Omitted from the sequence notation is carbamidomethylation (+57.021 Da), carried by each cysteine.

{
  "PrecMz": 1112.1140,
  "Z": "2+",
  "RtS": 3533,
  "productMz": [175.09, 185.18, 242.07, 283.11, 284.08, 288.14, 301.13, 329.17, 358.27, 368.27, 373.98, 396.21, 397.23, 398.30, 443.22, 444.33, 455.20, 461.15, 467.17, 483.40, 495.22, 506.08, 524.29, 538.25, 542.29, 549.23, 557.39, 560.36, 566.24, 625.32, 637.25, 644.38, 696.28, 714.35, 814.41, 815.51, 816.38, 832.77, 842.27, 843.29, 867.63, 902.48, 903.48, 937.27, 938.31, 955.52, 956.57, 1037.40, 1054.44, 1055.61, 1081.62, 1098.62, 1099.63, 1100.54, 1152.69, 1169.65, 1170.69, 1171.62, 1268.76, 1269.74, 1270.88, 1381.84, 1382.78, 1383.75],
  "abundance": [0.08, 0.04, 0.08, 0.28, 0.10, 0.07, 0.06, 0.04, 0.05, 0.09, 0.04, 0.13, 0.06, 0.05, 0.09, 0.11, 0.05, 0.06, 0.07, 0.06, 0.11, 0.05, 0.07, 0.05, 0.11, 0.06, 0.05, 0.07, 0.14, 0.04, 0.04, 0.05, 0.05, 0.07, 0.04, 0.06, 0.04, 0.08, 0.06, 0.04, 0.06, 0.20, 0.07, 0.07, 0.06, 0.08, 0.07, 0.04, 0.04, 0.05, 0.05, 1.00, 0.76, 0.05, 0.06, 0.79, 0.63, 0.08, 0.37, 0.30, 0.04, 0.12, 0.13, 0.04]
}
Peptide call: AAVSGSSPGQLVAPVSGNSLGVLR [99%]
Calculated mass: 2222.2019 Da | Cleavages seen: 15 of 23 | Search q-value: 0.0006 | Order not shown by the fragments: A1-V3, G5-S7, P8-G9, P14-V15, G17-N18, G21-V22
Peak labels:
1098.62  y11+
1169.65  y12+
1099.63  y11+ iso1
1170.69  y12+ iso1
1268.76  y13+
1269.74  y13+ iso1
902.48  y9+
1382.78  y14+ iso1
1381.84  y14+
542.29  b7-H2O+
444.33  y4+
368.27  b5-H2O+
242.07  b3+
955.52  b11+
175.09  y1+
903.48  y9+ iso1
288.14  y2+
714.35  b9+
560.36  b7+
815.51  y8+
1152.69  y12-NH3+
301.13  a4+
842.27  b10+
696.28  b9-H2O+
455.20  b6-H2O+
644.38  y6+
1081.62  y11-NH3+
557.39  y5+
358.27  a5+
814.41  a10+
816.38  y8+ iso1
329.17  b4+
1054.44  b12+

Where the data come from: The analysed material came from Sus scrofa domesticus. The study asks which proteins in seminal plasma extracellular vesicles relate to sperm motility in boars. Eight Duroc boars were split into high and low sperm motility groups (four each), and vesicle proteomes were compared by label-free LC-MS/MS alongside whole-transcriptome sequencing. Sample conditions: strain: Duroc; material: seminal plasma extracellular vesicles; method: nano-LC C18, Orbitrap Fusion Lumos, positive mode, data-dependent acquisition. Digested with trypsin. Tandem mass spectra were obtained by HCD. MS2 resolution: low (0.5 m/z tolerance).